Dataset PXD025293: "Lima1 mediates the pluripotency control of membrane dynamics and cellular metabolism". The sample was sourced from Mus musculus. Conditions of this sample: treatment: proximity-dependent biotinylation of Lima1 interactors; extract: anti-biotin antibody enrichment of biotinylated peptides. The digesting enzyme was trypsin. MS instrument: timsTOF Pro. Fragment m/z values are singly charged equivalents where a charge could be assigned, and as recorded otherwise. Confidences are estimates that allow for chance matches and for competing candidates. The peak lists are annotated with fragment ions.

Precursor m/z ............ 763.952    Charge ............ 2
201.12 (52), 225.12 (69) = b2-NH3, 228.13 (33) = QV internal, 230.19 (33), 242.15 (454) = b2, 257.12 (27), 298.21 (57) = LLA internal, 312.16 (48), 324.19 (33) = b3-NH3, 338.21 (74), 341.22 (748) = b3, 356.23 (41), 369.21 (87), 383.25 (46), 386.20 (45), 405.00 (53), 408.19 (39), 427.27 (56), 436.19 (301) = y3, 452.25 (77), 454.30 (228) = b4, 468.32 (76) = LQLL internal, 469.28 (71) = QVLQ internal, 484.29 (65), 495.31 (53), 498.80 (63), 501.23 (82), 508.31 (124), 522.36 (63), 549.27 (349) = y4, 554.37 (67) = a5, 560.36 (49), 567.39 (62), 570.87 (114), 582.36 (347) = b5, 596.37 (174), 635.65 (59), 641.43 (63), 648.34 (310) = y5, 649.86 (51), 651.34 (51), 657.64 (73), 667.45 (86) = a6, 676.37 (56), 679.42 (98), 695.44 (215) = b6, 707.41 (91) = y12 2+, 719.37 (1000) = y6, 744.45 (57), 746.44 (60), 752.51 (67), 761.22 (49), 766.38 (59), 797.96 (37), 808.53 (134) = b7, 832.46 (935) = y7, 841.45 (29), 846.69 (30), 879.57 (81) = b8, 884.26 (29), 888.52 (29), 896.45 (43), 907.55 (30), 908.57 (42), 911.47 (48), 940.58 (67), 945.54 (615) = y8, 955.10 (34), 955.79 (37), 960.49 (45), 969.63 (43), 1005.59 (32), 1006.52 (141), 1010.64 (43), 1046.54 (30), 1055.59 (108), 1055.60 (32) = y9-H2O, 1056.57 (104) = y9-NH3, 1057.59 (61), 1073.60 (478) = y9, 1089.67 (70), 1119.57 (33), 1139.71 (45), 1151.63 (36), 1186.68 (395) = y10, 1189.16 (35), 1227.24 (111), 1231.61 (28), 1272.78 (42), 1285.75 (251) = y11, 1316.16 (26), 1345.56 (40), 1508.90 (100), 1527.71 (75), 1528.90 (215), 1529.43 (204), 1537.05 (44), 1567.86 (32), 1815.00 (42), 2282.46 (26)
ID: LQVLQLLAVLC(+57.02)EK, probability 0.99
Modifications: carbamidomethylation on C11
Chemical formula: C69H123N17O19S
Monoisotopic mass: 1525.8902 Da
Share of listed intensity explained: 63%
Cleavages seen: 10 of 12
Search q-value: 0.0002
From protein: Transport and Golgi organization protein 6 homolog (Tango6, Q8C3S2)
Residues: 645-657
Taxon: Mus musculus
Order taken from the database: C11-K13